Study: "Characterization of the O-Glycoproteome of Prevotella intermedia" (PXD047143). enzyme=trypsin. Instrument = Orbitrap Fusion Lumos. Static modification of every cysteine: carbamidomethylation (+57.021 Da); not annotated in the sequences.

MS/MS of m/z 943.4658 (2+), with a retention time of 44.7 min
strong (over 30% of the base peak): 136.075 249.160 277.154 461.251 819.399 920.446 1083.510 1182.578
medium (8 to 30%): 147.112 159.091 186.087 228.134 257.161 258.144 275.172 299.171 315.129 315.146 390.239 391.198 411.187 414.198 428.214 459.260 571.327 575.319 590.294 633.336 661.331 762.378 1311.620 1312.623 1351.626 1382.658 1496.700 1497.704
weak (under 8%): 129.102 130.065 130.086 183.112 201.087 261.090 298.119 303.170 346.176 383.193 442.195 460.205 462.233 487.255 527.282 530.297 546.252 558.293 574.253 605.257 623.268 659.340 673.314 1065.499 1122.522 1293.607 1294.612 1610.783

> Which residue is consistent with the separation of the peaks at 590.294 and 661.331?
Delta = 71.037; match: alanine (A) (residue mass 71.037).

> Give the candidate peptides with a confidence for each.
* LYLNAEVYTGTAEWQK (0.99)

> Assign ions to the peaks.
147.11 [y1] | 275.17 [y2] | 461.25 [y3] | 590.29 [y4] | 661.33 [y5] | 762.38 [y6] | 819.40 [y7] | 920.45 [y8] | 1083.51 [y9] | 1182.58 [y10] | 1311.62 [y11] | 1382.66 [y12] | 1496.70 [y13] | 277.15 [b2] | 390.24 [b3] | 575.32 [b5] | 129.10 [y1-H2O] | 130.09 [y1-NH3] | 257.16 [y2-H2O] | 258.14 [y2-NH3] | 1065.50 [y9-H2O] | 1293.61 [y11-H2O] | 487.26 [b4-NH3] | 558.29 [b5-NH3] | 249.16 [a2] | 186.09 [internal-NA] | 201.09 [internal-AE] | 228.13 [internal-LN] | 299.17 [internal-LNA] | 315.13 [internal-NAE] | 315.15 [internal-WQ] | 391.20 [internal-YLN] | 414.20 [internal-NAEV] | 428.21 [internal-LNAE] | 462.23 [internal-YLNA] | 136.08 [Imm-Y] | 159.09 [Imm-W] | 1294.61 [y11-H2O+i] | 1312.62 [y11+i] | 1497.70 [y13+i]

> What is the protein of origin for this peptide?
RagB/SusD family nutrient uptake outer membrane protein (CTM46_03475, A0A2D3LMG8), residues 233 to 248; it is shared, with other genes numbering 2.